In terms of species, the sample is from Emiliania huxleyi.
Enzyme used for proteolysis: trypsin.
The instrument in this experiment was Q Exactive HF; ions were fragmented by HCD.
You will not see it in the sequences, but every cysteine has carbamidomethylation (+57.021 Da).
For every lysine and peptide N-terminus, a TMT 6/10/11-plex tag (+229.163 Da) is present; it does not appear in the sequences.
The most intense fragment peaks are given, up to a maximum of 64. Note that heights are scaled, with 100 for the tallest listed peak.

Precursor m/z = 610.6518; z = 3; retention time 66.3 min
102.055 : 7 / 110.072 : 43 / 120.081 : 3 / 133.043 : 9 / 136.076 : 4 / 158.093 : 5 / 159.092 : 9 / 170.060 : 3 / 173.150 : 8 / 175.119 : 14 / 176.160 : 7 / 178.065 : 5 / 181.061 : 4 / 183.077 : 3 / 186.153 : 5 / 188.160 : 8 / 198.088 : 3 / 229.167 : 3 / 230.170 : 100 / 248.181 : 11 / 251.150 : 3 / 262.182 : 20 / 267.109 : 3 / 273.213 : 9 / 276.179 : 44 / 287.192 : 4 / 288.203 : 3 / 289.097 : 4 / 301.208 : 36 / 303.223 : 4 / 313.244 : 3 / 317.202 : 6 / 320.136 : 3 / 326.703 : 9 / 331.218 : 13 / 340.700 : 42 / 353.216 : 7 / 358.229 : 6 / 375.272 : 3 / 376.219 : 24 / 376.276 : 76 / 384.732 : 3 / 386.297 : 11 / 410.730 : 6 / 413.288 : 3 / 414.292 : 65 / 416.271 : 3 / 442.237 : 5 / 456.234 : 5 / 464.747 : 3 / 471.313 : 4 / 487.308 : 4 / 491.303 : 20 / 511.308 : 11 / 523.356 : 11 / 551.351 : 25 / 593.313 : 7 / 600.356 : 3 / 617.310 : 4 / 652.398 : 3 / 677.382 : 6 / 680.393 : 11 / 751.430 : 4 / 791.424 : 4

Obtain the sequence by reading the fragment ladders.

The neutral mass calculated from the precursor m/z 610.6518 and charge 3+ is 1828.934 Da.

Start at 19.018 (water plus a proton) and follow the y series from the C-terminus:
y1 376.276: +357.258 = K(+229.16)
y2 491.303: +115.027 = D
y3 677.382: +186.079 = W
y4 791.424: +114.042 = N
Last y ion to whole peptide (MH+): 1038.52 = a gap of unknown composition

The b ladder begins at 1.007 (a proton) and is read from the N-terminus:
b1 301.208: +300.201 = A with the terminal +229.16
b2 414.292: +113.084 = L/I
b3 551.351: +137.059 = H
b4 680.393: +129.042 = E
b5 751.430: +71.037 = A

Across the two ladders, b 751.430 to the complement of y 791.424: 288.09 = a gap that may be C(+57.02) + Q (this step gives no order)

So far the sequence reads ALHEA{288.09}NWDK, with masses in place of the unread parts. L is written for L/I.

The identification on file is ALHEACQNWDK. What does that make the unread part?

C[+57.0215]Q weighs 288.089, for the gap of 288.09.
Its calculated mass is 1828.930 Da, and the precursor gives 1828.934.

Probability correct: 99%
Peak assignments: 102.055 = E immonium, 110.072 = H immonium, 133.043 = C(cam) immonium, 159.092 = W immonium, 230.170 = whole tag, 251.150 = int LH, 267.109 = int HE, 273.213 = a1, 276.179 = b3^2+, 289.097 = int CQ, 301.208 = b1, 340.700 = b4^2+, 376.219 = b5^2+, 376.276 = y1, 386.297 = a2, 414.292 = b2, 456.234 = b6^2+, 491.303 = y2, 523.356 = a3, 551.351 = b3, 652.398 = a4, 677.382 = y3, 680.393 = b4, 751.430 = b5, 791.424 = y4